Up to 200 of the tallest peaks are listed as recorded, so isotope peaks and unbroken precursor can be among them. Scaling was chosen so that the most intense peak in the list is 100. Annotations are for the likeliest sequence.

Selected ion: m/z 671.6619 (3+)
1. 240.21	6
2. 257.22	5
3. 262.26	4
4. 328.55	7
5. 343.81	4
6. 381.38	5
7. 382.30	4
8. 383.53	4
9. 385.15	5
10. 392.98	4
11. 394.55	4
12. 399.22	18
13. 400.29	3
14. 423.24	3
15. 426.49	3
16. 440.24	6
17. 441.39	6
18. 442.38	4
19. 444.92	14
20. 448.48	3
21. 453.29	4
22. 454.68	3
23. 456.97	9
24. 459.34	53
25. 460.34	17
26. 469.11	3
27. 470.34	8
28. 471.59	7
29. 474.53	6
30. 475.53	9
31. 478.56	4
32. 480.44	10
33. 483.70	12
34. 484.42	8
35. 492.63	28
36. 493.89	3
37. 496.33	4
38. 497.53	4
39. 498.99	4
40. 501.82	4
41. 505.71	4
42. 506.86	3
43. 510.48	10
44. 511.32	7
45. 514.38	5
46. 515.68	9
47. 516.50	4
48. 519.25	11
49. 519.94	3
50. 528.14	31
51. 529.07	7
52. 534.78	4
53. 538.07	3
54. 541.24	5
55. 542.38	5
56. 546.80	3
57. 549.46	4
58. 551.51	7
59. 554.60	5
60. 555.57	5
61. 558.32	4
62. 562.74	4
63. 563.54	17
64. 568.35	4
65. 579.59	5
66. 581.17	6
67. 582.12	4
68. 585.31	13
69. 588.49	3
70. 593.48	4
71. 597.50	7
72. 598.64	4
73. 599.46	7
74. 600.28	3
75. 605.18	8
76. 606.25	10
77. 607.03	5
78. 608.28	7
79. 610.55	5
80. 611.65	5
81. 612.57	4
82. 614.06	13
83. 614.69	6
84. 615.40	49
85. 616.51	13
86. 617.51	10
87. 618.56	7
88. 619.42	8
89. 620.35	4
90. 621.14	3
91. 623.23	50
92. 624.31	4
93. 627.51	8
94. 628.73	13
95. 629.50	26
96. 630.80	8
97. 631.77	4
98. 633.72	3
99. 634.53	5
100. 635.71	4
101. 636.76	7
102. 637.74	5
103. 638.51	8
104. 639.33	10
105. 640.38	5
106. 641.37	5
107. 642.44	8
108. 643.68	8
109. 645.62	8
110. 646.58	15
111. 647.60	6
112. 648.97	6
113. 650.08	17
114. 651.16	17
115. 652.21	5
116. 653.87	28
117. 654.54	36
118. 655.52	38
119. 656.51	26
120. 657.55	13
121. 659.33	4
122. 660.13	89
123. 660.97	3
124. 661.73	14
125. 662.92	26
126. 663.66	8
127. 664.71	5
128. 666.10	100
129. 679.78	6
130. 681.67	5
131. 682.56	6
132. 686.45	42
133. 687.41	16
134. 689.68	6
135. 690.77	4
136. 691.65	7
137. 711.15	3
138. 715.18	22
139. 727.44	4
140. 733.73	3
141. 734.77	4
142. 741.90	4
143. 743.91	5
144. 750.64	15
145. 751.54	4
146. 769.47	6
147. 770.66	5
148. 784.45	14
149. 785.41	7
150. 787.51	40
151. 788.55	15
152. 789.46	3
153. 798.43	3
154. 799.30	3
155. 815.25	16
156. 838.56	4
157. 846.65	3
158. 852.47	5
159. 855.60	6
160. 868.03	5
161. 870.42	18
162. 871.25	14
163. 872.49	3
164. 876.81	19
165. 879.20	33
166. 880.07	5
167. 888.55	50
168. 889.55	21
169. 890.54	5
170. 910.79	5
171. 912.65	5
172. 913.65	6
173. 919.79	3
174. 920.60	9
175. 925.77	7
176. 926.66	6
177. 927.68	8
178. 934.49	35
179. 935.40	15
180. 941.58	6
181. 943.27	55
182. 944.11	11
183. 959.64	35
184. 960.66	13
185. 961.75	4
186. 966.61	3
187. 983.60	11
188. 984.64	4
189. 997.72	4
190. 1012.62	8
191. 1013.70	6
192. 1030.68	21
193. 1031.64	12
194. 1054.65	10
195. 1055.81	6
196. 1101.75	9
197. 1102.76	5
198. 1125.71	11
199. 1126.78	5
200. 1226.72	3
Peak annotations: 666.10 parent-H2O+++, 943.27 y18++, 888.55 y8, 615.40 y5, 686.45 y6, 787.51 y7, 655.52 b13-H2O++, 959.64 y9, 879.20 y17++, 528.14 b10++, 492.63 b9++, 715.18 y14++, 889.55 y8 M+1, 1030.68 y10, 876.81 b17++, 399.22 y3, 563.54 b11++, 687.41 y6 M+1, 815.25 y16++, 788.55 y7 M+1, 750.64 y15++, 444.92 y8++, 784.45 b7, 960.66 y9 M+1, 614.06 b12++ or b18+++, 616.51 y5 M+1, 1031.64 y10 M+1, 1125.71 b11, 983.60 b9, 1054.65 b10, 480.44 y9++, 456.97 b8++, 1101.75 y11, 785.41 b7 M+1, 1055.81 b10 M+1, 1126.78 b11 M+1, 514.38 b4, 912.65 b8, 1102.76 y11 M+1, 262.26 y2, 984.64 b9 M+1, 400.29 y3 M+1, 1226.72 b12
What it could be:
1. KQQEAAQQAAATTASEHSR | 0.99
Monoisotopic mass: 2011.9671 Da; Matched intensity: 41%; Order not shown by the fragments: A6-Q7, S15-E16, S18-R19

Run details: Species: Mus musculus. Sample conditions: strain: C57BL/6; material: brain cortex. Peptides were generated by digestion with trypsin. Acquisition details: instrument Orbitrap Fusion Lumos, fragmentation CID. The fragment scans are low resolution (about ±0.5 m/z).